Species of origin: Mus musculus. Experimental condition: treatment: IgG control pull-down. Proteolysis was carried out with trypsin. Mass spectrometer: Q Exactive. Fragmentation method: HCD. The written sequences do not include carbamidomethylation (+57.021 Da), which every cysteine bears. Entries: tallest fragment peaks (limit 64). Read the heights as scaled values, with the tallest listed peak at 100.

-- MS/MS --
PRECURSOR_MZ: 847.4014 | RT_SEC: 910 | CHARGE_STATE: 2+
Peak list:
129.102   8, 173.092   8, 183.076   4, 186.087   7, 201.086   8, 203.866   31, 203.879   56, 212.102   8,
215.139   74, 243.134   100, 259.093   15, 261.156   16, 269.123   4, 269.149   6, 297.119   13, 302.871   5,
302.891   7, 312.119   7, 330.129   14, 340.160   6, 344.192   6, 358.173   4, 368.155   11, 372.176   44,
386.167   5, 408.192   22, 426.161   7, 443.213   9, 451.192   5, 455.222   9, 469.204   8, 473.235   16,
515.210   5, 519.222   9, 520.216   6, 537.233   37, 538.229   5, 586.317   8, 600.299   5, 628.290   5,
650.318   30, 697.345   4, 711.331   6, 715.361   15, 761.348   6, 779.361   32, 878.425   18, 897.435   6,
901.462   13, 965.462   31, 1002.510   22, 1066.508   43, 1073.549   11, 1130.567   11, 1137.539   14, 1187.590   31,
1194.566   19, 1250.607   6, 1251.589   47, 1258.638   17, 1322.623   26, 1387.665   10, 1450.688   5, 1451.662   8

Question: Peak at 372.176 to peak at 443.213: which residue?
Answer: They sit 71.037 apart, and that matches alanine (A) (residue mass 71.037).

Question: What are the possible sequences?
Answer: LEEAGGATSVQ(+0.98)IEM(+15.99)NK - confident

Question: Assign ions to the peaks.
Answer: 129.10 (y1-H2O), 173.09 (internal AT), 183.08 (internal EA-H2O), 186.09 (internal AGG), 201.09 (internal EA), 215.14 (a2), 243.13 (b2), 259.09 (internal EE), 261.16 (y2), 312.12 (internal EEA-H2O), 330.13 (internal EEA), 344.19 (y3-CH4SO), 372.18 (b3), 408.19 (y3), 443.21 (b4), 473.24 (y4-CH4SO), 519.22 (y4-H2O), 537.23 (y4), 586.32 (y5-CH4SO), 600.30 (a7), 628.29 (b7), 650.32 (y5), 711.33 (b8-H2O), 715.36 (y6-CH4SO), 761.35 (y6-H2O), 779.36 (y6), 878.43 (y7), 897.44 (b10-H2O), 901.46 (y8-CH4SO), 965.46 (y8), 1002.51 (y9-CH4SO), 1066.51 (y9), 1073.55 (y10-CH4SO), 1130.57 (y11-CH4SO), 1137.54 (y10), 1187.59 (y12-CH4SO), 1194.57 (y11), 1251.59 (y12), 1322.62 (y13), 1387.67 (y14-CH4SO), 1451.66 (y14)

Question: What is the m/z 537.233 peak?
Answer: The ion y4 gives the peak at m/z 537.233; it corresponds to the last 4 residues (EMNK), charge 1+.

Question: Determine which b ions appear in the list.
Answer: b2, b3, b4 and b7.

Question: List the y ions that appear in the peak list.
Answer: y2, y3, y4, y5, y6, y7, y8, y9, y10, y11, y12, y13 and y14.

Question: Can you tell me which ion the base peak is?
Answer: Peak m/z 243.134 -> b2: the first 2 residues (LE), charge 1+.